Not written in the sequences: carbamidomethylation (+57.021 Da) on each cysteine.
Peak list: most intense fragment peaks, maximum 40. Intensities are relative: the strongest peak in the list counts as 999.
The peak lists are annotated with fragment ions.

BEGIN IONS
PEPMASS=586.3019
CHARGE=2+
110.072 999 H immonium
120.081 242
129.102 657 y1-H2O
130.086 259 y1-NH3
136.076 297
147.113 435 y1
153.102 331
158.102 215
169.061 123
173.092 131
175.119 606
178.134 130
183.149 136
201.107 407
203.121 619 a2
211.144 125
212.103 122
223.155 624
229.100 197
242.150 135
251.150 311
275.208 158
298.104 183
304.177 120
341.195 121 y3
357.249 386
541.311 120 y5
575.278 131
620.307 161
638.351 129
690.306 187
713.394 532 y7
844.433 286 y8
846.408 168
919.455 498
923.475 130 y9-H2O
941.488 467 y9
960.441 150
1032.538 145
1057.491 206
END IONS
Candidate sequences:
- MVPMTASLGHK | almost certain, 99%
PTMs: none | Monoisotopic mass: 1170.5889 Da | Error: +0.3 ppm | Explained intensity: 41% | Bond coverage: 6 of 10 | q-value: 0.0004 | Protein match: Aldo-keto reductase family 1 member B1-like isoform X1 (LOC118278850, A0A9R0DHP9) | Position in protein: 336-346 | Order not shown by the fragments: M1-V2, T5-A6, S7-L8, G9-H10

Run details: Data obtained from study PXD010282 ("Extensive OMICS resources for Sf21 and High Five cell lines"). Species in the dataset: Spodoptera frugiperda and Trichoplusia ni. The sample: strain: Sf21; material: cells; extract: tryptic peptides, high pH reversed-phase prefractionated; method: MaxQuant Andromeda peak list, HCD FTMS. Proteolytic enzyme: trypsin. Where isotope peaks gave a fragment's charge, it was converted to its singly charged m/z.